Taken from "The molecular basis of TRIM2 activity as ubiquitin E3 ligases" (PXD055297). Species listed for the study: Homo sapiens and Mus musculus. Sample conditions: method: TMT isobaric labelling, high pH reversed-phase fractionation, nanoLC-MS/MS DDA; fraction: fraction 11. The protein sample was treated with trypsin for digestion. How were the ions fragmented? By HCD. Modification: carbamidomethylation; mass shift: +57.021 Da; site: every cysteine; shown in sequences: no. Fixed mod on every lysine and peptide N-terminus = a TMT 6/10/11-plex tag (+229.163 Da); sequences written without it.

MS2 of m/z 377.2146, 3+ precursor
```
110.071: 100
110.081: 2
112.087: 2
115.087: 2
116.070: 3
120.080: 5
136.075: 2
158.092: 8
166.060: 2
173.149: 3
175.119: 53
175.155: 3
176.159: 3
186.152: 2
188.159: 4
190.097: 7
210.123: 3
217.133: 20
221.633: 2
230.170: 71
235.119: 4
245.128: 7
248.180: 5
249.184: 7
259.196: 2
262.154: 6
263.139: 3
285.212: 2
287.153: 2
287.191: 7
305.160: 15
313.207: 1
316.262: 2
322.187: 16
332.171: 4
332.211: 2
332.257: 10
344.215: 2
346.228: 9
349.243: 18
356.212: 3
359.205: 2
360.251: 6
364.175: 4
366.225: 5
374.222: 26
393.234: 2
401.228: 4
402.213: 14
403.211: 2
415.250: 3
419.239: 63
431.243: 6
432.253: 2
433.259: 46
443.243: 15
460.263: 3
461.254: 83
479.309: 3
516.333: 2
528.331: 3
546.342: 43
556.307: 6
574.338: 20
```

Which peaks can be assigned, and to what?
| m/z | ion |
|---|---|
| 175.119 | y1 +R |
| 322.187 | y2 +F |
| 419.239 | y3 +P |
| 210.123 | y3++ |
| 287.191 | b1 +G |
| 374.222 | b2 +S |
| 461.254 | b3 +S |
| 574.338 | b4 +L |
| 158.092 | y1-NH3 |
| 305.160 | y2-NH3 |
| 401.228 | y3-H2O |
| 402.213 | y3-NH3 |
| 356.212 | b2-H2O |
| 443.243 | b3-H2O |
| 259.196 | a1 |
| 346.228 | a2 |
| 433.259 | a3 |
| 546.342 | a4 |
| 217.133 | PF-CO internal |
| 235.119 | HP internal |
| 245.128 | PF internal |
| 110.071 | imm. H |
| 112.087 | imm. R-NH3 |
| 120.080 | imm. F |
| 230.170 | intact tag |

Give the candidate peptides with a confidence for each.
GSSLHPFR, 99%

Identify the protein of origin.
Extracellular sulfatase Sulf-2 (SULF2, Q8IWU5, Homo sapiens), residues 679 to 686; number of other genes with the same peptide: 1.

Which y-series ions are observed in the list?
y1, y2 and y3.

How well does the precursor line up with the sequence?
Theoretical m/z = 377.2154, thus error = -2.0 ppm.

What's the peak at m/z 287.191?
The peak at m/z 287.191 comes from b1, that is, the first residue (G), charge 1+.